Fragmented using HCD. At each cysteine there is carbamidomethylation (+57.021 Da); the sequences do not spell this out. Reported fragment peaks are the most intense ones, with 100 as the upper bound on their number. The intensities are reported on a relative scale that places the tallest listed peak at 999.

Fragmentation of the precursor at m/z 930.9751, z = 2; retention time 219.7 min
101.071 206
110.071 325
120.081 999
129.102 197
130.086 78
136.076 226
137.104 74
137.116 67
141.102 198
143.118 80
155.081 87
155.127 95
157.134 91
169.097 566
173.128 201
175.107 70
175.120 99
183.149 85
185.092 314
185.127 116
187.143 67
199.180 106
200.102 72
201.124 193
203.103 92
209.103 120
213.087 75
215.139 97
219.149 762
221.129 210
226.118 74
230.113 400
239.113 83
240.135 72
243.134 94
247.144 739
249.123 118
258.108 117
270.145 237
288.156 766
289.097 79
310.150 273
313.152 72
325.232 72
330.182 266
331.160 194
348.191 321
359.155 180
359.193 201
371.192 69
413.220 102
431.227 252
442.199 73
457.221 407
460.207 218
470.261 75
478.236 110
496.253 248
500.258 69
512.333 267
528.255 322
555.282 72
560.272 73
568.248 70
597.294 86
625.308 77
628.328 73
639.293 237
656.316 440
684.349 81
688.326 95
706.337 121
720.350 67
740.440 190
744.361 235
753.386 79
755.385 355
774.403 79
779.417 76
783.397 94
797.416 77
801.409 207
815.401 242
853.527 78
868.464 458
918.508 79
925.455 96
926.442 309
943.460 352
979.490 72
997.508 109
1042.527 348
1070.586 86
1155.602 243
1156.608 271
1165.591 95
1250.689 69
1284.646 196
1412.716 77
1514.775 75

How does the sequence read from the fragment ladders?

The neutral mass of the precursor (m/z 930.9751, 2+) is 1859.936 Da.

y series from the C-terminal end, starting value H2O + H+ (19.018):
y? 288.156: +269.138 = an open gap
y? 359.193: +71.037 = A
y? 496.253: +137.060 = H
y? 597.294: +101.041 = T
y? 744.361: +147.067 = F
y? 815.401: +71.040 = A
y? 943.460: +128.059 = Q
y? 1042.527: +99.067 = V
y? 1155.602: +113.075 = L/I
y? 1284.646: +129.044 = E
y? 1412.716: +128.070 = Q
From the last y ion to the intact peptide (MH+): 448.23 = an open gap

Starting from a proton (1.007), the b series reads from the N-terminus:
b2 247.144: +246.137 = a gap that may be F + V (this step gives no order)
b3 348.191: +101.047 = T
b? 706.337: +358.146 = an open gap
b? 918.508: +212.171 = a gap that may be L/I + V (this step gives no order)

Between the cleavages of b 348.191 and y 1412.716, by the precursor mass: 101.04 = T

Result: [gap 246.137]TTQELVQAFTHA[gap 269.138], incomplete where a mass is shown. Read L as L or I.

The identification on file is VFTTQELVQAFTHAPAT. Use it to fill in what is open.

The gap of 246.137 is VF, calculated 246.137.
The gap of 269.138 is PAT, calculated 269.138.
Whole peptide: calculated 1859.942 Da, measured 1859.936.

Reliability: firm, 99%
Ion assignments:
120.081  Imm-F
288.156  y3
219.149  a2
247.144  b2
169.097  int(AP)
457.221  int(AFTH)
230.113  int(TQ)
943.460  y9
1042.527  y10
110.071  Imm-H
348.191  b3
185.092  int(TT-H2O)
926.442  y9-NH3
310.150  int(THA)
1156.608  y11 M+1
330.182  b3-H2O
431.227  b4-H2O
496.253  y5
1155.602  y11
815.401  y8
270.145  y3-H2O
744.361  y7
221.129  int(FT-CO)
801.409  b7-H2O
101.071  Imm-Q
359.193  y4
141.102  int(AP-CO)
1284.646  y12
331.160  int(TTQ)
359.155  int(TQE)
706.337  b6
209.103  int(HA)
249.123  int(FT)
258.108  int(QE)
478.236  y5-H2O
215.139  int(EL-CO)
925.455  y9-H2O
688.326  b6-H2O
243.134  int(EL)
203.103  int(TT)
597.294  y6
239.113  int(TH)
918.508  b8
1412.716  y13
470.261  int(QELV)
560.272  b5-NH3
200.102  int(QA)
240.135  int(APA)
313.152  int(TTQ-H2O)
175.107  int(TT-CO)
371.192  int(QEL)